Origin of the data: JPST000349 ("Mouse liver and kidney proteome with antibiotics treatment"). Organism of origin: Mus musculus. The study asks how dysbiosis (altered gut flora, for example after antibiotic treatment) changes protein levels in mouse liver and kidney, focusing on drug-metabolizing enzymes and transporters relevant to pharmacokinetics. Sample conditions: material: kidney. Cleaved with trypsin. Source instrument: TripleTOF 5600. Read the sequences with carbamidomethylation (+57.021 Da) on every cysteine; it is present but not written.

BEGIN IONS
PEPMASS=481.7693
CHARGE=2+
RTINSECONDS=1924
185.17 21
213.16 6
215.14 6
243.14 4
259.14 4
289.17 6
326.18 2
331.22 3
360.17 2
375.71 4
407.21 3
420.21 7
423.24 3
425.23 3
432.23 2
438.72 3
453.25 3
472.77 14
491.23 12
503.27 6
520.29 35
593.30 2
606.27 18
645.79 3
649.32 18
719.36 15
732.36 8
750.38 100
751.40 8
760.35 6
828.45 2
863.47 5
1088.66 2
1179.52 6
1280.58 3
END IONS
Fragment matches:
ion	m/z
a2+	185.17
b2+	213.16
int. IT	215.14
y2-NH3+	259.14
y3+	423.24
y7++	432.23
prec-H2O++	472.77
y4-NH3+	503.27
y4+	520.29
y5+	649.32
y6-H2O+	732.36
y6+	750.38
y7+	863.47
Match: VITEPFTR
P(correct): 99%
PTMs: none; Chemical formula: C44H71N11O13; Monoisotopic mass: 961.5233 Da; Precursor error: +0.8 ppm; Bonds covered: 5 of 7; Source protein: Sodium-dependent phosphate transport protein 2A (Slc34a1, Q60825)